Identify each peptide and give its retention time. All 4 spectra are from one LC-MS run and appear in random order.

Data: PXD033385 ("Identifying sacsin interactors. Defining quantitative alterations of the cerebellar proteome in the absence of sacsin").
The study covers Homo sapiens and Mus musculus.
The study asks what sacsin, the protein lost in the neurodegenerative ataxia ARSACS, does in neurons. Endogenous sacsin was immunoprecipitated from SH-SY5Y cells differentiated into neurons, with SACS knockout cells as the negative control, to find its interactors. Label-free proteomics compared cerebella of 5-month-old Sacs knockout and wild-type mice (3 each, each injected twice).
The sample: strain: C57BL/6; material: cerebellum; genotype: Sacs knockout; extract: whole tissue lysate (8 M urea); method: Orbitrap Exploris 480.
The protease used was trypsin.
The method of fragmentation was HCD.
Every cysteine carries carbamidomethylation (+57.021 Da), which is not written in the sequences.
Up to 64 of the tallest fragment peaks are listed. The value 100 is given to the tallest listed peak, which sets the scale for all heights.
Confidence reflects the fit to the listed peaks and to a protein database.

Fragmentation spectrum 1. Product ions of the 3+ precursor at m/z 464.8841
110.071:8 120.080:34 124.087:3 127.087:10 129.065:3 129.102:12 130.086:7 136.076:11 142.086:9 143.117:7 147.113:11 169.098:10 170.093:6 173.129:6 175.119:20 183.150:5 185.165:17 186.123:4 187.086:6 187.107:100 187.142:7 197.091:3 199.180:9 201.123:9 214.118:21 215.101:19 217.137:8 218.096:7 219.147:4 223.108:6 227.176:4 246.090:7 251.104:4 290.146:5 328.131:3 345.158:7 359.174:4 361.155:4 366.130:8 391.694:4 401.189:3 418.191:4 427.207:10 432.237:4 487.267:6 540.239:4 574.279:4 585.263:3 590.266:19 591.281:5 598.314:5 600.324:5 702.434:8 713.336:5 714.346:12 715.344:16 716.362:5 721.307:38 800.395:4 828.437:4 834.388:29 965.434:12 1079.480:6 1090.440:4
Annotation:
- imm. H, 110.07
- imm. Y, 136.08
- y1+, 175.12
- VN-CO internal, 186.12
- a2+, 187.11
- b2-H2O+, 197.09
- VN internal, 214.12
- b2+, 215.10
- NM-CO internal, 218.10
- NM internal, 246.09
- y2+, 290.15
- VNM internal, 345.16
- NML internal, 359.17
- y5++, 361.16
- y3+, 427.21
- y8++, 540.24
- y4+, 590.27
- y5+, 721.31
- y6+, 834.39
- y7+, 965.43
- y8+, 1079.48
Candidates:
* DVVNMLMYHDR - very high, 99%
Recorded at 51.7 min

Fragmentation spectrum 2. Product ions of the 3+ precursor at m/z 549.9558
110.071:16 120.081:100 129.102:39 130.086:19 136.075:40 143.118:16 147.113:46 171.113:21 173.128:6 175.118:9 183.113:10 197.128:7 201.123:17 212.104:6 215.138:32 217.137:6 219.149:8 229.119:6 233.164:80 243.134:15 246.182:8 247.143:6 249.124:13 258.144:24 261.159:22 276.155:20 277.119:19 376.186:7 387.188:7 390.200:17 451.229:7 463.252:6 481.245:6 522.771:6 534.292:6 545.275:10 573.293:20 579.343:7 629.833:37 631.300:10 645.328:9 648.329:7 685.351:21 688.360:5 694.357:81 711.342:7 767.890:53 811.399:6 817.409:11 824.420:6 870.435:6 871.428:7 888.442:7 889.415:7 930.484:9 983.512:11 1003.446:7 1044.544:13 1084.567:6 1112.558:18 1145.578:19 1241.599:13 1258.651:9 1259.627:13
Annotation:
- imm. F, 120.08
- y1-H2O+, 129.10
- y1-NH3+, 130.09
- y1+, 147.11
- LT-H2O internal, 197.13
- LT internal, 215.14
- a2+, 233.16
- EL internal, 243.13
- FE-CO internal, 249.12
- y2-H2O+, 258.14
- b2+, 261.16
- y2+, 276.16
- FE internal, 277.12
- y3-H2O+, 387.19
- b3+, 390.20
- y9++, 522.77
- y10++, 573.29
- y11++, 629.83
- y5+, 631.30
- y12-H2O++, 685.35
- y12++, 694.36
- y13++, 767.89
- y7-H2O+, 870.44
- y7+, 888.44
- y10+, 1145.58
- y11+, 1258.65
Candidates:
* LFELTGVRTPEEEK - very high, 99%
Recorded at 45.3 min

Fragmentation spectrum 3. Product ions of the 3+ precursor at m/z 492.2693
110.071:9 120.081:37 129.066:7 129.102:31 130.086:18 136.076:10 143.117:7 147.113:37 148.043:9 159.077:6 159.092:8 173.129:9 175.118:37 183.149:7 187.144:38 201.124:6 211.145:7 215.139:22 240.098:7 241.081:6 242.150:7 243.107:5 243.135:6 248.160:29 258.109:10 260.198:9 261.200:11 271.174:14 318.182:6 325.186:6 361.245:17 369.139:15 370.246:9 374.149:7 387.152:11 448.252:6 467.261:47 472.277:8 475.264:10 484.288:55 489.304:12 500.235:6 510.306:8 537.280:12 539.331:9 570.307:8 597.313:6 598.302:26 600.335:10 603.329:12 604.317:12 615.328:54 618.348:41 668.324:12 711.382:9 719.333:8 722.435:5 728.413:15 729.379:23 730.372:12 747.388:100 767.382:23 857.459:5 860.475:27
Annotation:
- y1-H2O+, 129.10
- y1-NH3+, 130.09
- y1+, 147.11
- LT-CO internal, 187.14
- LT internal, 215.14
- EQ-H2O internal, 240.10
- LQ internal, 242.15
- QN internal, 243.11
- LE internal, 243.14
- y2+, 248.16
- EQ internal, 258.11
- y3+, 361.25
- EEQ-H2O internal, 369.14
- b3+, 370.25
- QNM internal, 374.15
- EEQ internal, 387.15
- b4-NH3+, 467.26
- y4-NH3+, 472.28
- b4+, 484.29
- y4+, 489.30
- LEEQ internal, 500.24
- b5-H2O+, 597.31
- b5-NH3+, 598.30
- y5-H2O+, 600.34
- b5+, 615.33
- y5+, 618.35
- b6-NH3+, 711.38
- b6+, 728.41
- y6-H2O+, 729.38
- y6-NH3+, 730.37
- y6+, 747.39
- b7+, 857.46
- y7+, 860.48
Candidates:
* KLQNMLEEQLTK - very high, 99%
Recorded at 42.6 min

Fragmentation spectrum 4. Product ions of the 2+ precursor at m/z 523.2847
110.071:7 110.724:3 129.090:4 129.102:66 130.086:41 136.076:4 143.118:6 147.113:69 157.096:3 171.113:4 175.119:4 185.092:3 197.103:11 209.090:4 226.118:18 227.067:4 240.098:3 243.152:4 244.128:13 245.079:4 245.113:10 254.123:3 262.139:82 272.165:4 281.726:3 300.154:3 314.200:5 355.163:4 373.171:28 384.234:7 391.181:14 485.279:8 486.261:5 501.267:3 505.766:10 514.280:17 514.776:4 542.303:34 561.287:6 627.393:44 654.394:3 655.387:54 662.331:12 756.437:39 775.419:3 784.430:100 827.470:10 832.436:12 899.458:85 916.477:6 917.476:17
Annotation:
- y1-H2O+, 129.10
- y1-NH3+, 130.09
- GI-CO internal, 143.12
- y1+, 147.11
- GI internal, 171.11
- b2-NH3+, 197.10
- y2-H2O+, 244.13
- y2-NH3+, 245.11
- b3-NH3+, 254.12
- y2+, 262.14
- GIE internal, 300.15
- y3-H2O+, 373.17
- b4+, 384.23
- y3+, 391.18
- b5+, 485.28
- p-H2O++, 514.28
- p-NH3++, 514.78
- b6+, 542.30
- y5+, 561.29
- a7+, 627.39
- b7+, 655.39
- y6+, 662.33
- a8+, 756.44
- y7+, 775.42
- b8+, 784.43
- y8+, 832.44
- b9+, 899.46
Candidates:
* GRGITGIEDK - very high, 99%
Recorded at 20.2 min